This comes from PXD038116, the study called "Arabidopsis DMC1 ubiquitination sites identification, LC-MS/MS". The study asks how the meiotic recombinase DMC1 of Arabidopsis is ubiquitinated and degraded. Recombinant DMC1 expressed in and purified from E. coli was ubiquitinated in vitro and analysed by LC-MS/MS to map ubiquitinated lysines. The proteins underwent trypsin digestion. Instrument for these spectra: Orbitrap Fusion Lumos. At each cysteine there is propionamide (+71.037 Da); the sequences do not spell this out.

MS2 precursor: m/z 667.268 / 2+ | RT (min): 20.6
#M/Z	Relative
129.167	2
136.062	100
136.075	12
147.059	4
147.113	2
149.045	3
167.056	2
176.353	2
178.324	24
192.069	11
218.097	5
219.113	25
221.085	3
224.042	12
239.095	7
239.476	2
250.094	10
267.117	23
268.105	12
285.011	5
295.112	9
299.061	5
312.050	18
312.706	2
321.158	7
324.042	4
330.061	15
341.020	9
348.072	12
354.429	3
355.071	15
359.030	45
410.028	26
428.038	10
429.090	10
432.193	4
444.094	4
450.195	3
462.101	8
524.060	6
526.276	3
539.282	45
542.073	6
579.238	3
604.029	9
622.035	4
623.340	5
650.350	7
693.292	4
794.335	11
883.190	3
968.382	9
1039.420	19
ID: YMACTNEECK
Probability: 0.99
Monoisotopic mass: 1332.5148 Da | Explained intensity: 17% | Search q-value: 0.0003 | Observed mass: 1332.521 Da
Ion assignments: {"136.075": "immonium Y", "147.113": "y1", "267.117": "a2", "295.112": "b2", "321.158": "y2", "432.193": "y3-H2O", "450.195": "y3", "579.238": "y4", "693.292": "y5", "794.335": "y6", "968.382": "y7", "1039.420": "y8"}